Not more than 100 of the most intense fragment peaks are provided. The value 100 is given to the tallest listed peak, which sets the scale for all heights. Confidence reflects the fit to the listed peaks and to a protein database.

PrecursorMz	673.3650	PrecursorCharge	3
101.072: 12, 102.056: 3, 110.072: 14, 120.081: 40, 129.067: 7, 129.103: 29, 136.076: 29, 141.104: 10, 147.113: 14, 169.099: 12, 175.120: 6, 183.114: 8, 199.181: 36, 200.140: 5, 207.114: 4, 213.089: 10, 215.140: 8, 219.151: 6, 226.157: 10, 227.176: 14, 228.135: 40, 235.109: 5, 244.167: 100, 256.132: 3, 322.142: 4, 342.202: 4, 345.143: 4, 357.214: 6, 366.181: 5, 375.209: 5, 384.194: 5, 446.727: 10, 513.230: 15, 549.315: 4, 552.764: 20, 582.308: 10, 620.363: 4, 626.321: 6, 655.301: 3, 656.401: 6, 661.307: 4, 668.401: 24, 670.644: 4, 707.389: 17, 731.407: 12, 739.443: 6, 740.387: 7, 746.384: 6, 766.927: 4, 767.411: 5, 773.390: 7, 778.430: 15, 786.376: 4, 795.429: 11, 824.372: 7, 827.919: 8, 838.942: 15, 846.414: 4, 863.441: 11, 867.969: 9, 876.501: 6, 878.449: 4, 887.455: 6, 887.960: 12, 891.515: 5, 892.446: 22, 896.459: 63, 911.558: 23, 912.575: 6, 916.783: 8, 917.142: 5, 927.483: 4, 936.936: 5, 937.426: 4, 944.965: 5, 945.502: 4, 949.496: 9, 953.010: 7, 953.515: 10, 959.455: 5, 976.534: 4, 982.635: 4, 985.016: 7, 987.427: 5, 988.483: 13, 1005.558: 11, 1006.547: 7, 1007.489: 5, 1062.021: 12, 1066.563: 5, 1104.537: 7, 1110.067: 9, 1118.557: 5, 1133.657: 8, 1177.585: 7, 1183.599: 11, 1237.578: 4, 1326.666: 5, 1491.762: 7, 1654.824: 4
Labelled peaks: y1 at 175.120, y4 at 549.315, y5 at 620.363, y6 at 707.389, y7 at 778.430, y8 at 891.515, y9 at 1005.558, y10 at 1133.657, y14++ at 731.407, y15++ at 766.927, y16++ at 795.429, y17++ at 838.942, y18++ at 896.459, y19++ at 953.010, b2 at 227.176, b3 at 342.202, b9 at 786.376, y18-H2O++ at 887.455, y18-NH3++ at 887.960, a2 at 199.181, internal-FNL at 375.209, immonium F at 120.081, y19++ iso1 at 953.515
Best match: IIDSGAGGDVKNLASAFNLR
Match confidence: confident
Elemental formula: C87H144N26O29
Calculated monoisotopic mass: 2017.0593 Da
Error: +6.9 ppm
Bonds covered: 15 of 19
Source protein: Uncharacterized protein (C3Y92_09470, A0A4P6HQD8)
Position in protein: 52-71

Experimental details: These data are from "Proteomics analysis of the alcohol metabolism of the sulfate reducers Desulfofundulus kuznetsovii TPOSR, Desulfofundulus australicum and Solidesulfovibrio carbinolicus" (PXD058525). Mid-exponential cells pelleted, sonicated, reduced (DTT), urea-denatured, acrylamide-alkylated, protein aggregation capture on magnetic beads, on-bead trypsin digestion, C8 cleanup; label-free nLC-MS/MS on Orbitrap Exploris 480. Sample conditions: material: cells; genotype: wild type; treatment: electron donor: ethanol; dose: 20 mM; medium: sulfate basal medium with cobalt and vitamin B12; time: mid-exponential phase. The proteins underwent trypsin digestion. MS instrument: Orbitrap Exploris 480 | fragmentation: HCD.